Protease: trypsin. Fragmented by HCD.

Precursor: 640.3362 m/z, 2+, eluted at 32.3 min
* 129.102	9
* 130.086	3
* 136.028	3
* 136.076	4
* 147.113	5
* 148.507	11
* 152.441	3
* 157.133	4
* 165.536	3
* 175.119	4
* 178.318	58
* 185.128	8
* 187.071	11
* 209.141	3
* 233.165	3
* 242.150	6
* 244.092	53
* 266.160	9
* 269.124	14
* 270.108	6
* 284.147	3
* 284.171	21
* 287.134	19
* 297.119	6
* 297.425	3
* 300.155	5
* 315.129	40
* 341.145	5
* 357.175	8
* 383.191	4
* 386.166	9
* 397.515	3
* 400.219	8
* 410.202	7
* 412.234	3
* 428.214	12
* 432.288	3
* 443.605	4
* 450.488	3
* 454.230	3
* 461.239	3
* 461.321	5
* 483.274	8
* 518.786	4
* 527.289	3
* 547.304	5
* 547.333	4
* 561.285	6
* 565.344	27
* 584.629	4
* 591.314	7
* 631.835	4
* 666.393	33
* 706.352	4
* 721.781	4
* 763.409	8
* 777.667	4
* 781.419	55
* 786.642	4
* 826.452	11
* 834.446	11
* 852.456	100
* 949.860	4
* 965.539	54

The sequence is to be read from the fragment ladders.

At charge 2+, a precursor m/z of 640.3362 gives a neutral mass of 1278.658 Da.

y ladder (C-terminus first), start = water + proton (19.018):
y1 147.113: +128.095 = K
y2 284.171: +137.058 = H
y(n) 565.344: +281.173 = a stretch of undetermined residues
y(n) 666.393: +101.049 = T
y(n) 781.419: +115.026 = D
y(n) 852.456: +71.037 = A
y(n) 965.539: +113.083 = L/I
Going from the last y ion to the whole peptide (MH+): 314.13 = a gap that could be Q + W

b-ion ladder, read starting at the N-terminus, from a single proton (1.007):
b(n) 187.071: +186.064 = a gap that could be W, or A + D, or E + G
b(n) 244.092: +57.021 = G
b(n) 315.129: +71.037 = A
b(n) 428.214: +113.085 = L/I

What the steps support is [186.064]GALADT[281.173]HK; they leave the rest open. Leu and Ile weigh the same, so both are written L.

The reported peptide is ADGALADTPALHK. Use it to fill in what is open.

186.064 = AD (calculated 186.064)
281.173 = PAL (calculated 281.174)
Calculated mass 1278.657 Da; observed 1278.658 Da.

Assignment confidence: 99%
Peak labels: y1 147.113, y2 284.171, y5 565.344, y6 666.393, y7 781.419, y8 852.456, y9 965.539, y9^2 483.274, y11^2 547.304, b2 187.071, b3 244.092, b4 315.129, b5 428.214, y1-H2O 129.102, y1-NH3 130.086, y2-H2O 266.160, y7-H2O 763.409, y8-H2O 834.446, b4-H2O 297.119, b5-H2O 410.202, a4 287.134, a5 400.219, int AL-CO 157.133, int AL 185.128, int GAL 242.150, int LAD 300.155, int DGAL 357.175